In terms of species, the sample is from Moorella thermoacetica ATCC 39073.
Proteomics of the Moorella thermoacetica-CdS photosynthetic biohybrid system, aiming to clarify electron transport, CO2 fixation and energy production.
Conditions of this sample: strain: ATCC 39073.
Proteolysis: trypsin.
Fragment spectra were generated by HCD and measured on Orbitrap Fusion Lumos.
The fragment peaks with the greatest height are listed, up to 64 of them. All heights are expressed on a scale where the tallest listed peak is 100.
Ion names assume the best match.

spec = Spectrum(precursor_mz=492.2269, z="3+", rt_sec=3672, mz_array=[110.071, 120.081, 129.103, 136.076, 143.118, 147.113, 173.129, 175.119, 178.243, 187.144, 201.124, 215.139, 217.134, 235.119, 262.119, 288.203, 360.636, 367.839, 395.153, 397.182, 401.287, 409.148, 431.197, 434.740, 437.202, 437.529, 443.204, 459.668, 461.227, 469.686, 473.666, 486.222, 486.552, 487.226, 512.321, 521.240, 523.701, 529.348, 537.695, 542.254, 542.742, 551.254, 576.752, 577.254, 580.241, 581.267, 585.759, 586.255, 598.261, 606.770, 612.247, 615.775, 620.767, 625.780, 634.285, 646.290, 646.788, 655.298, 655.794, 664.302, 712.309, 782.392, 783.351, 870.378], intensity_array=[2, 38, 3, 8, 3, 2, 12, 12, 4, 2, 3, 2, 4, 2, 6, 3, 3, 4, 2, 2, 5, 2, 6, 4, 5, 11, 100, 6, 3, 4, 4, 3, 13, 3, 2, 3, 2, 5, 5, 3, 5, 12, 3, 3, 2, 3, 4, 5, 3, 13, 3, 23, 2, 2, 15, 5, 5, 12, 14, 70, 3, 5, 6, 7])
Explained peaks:
* 175.12 = y1 +R
* 288.20 = y2 +L
* 401.29 = y3 +L
* 529.35 = y4 +Q
* 487.23 = y7 2+ +YNE[+37.9469]
* 551.25 = y8 2+ +Q
* 367.84 = y8 3+
* 615.78 = y9 2+ +E
* 664.30 = y10 2+ +P
* 443.20 = y10 3+
* 512.32 = y4-NH3
* 397.18 = y6-NH3 2+
* 542.25 = y8-H2O 2+
* 542.74 = y8-NH3 2+
* 606.77 = y9-H2O 2+
* 655.30 = y10-H2O 2+
* 655.79 = y10-NH3 2+
* 217.13 = a2
* 486.22 = parent-H2O 3+
* 486.55 = parent-NH3 3+
* 120.08 = imm(F)
* 136.08 = imm(Y)
Sequence: FPEQYNEQLLR + a calcium ion in place of two protons (+37.947 Da) (site open)
Reliability: 0.90
Neutral mass: 1473.659 Da